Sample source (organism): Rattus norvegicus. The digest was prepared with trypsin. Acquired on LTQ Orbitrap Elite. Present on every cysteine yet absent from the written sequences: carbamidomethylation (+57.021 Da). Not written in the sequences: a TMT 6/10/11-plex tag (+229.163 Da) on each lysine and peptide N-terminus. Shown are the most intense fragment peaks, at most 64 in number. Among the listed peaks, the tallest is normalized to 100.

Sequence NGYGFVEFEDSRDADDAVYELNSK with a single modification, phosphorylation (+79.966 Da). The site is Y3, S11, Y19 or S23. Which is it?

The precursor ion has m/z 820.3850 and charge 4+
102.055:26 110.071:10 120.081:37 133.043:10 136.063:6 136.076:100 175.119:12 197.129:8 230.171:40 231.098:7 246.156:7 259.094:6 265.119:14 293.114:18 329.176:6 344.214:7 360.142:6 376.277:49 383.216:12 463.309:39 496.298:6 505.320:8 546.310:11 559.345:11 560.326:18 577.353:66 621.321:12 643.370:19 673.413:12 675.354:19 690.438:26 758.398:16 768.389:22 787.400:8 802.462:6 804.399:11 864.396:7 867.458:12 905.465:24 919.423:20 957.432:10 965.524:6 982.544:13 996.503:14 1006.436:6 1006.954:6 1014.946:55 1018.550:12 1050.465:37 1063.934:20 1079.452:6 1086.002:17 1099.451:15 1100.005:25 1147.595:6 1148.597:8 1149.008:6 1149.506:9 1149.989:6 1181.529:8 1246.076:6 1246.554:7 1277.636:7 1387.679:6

Take b4 at 621.321, b5 at 768.389 and b7 at 996.503: this evidence fits S11 and not Y3. y6 at 982.544, b16²⁺ at 1063.934 and b17²⁺ at 1099.451: consistent with S11, not with Y19. Ion evidence (y2 at 463.309, y3 at 577.353 and y4 at 690.438) fits S11, not S23. The peptide is NGYGFVEFEDS[Phospho]RDADDAVYELNSK; the site is S11.

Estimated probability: 0.99
Peak labels: 136.076 = Y immonium | 577.353 = y3 | 1014.946 = b16-H3PO4²⁺ | 376.277 = y1 | 230.171 = whole tag | 463.309 = y2 | 120.081 = F immonium | 1050.465 = b17-H3PO4²⁺ | 690.438 = y4 | 102.055 = E immonium | 1100.005 = b18-H3PO4²⁺ | 768.389 = b5 | 1063.934 = b16²⁺ | 293.114 = int YE | 560.326 = y3-NH3 | 1099.451 = b17²⁺ | 996.503 = b7 | 265.119 = int YE-CO | 982.544 = y6 | 621.321 = b4 | 867.458 = b6 | 673.413 = y4-NH3 | 559.345 = y3-H2O | 957.432 = b15-H3PO4²⁺ | 1181.529 = b19-H3PO4²⁺ | 864.396 = b13-H3PO4²⁺ | 344.214 = b1 | 965.524 = y6-NH3